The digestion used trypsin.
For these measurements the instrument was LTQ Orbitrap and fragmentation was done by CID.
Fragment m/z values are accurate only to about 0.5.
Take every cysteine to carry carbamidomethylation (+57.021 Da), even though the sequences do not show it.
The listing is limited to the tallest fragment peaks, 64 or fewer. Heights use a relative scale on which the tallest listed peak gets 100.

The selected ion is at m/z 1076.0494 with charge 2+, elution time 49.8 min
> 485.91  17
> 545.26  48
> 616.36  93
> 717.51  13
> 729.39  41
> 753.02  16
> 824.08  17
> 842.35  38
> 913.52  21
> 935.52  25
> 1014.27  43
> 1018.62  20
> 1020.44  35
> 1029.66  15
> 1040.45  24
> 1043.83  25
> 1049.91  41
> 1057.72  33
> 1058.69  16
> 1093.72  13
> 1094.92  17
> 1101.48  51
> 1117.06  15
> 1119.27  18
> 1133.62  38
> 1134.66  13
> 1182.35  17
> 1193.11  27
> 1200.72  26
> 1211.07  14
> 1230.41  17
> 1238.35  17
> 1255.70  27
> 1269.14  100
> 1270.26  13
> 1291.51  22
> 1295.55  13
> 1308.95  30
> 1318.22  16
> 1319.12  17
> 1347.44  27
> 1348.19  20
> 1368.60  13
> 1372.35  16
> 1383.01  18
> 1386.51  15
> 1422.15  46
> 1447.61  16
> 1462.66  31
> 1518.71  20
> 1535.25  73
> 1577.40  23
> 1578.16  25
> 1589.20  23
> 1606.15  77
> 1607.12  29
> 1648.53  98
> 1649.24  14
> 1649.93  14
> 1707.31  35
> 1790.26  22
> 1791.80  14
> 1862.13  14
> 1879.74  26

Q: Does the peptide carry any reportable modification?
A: Yes. Modification(s): oxidation on M1.

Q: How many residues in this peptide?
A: Length: 21 residues.

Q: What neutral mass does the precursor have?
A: In daltons, 2150.084, from (m/z − 1.00728) × 2.

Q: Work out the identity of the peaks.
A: y(5) at 545.26, y(6) +A at 616.36, y(7) +L at 729.39, y(8) +L at 842.35, y(9) +A at 913.52, y(10) +T at 1014.27, y(11) +S at 1101.48, y(12) +V at 1200.72, y(13) +F at 1347.44, y(14) +D at 1462.66, y(16) +AD at 1648.53, b(12) at 1238.35, b(19) at 1879.74, b(5)-NH3 at 485.91, b(11)-H2O at 1119.27, b(13)-H2O at 1291.51, b(15)-NH3 at 1518.71, b(18)-NH3 at 1791.80

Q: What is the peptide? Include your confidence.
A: M(+15.99)ANGIADDFVSTALLATTAPR, 0.99

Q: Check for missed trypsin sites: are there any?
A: None present.

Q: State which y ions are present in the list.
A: y5, y6, y7, y8, y9, y10, y11, y12, y13, y14 and y16.

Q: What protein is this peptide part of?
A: Coenzyme A biosynthesis bifunctional protein CoaBC (coaBC, A0A2T5IL40), residues 97 to 117.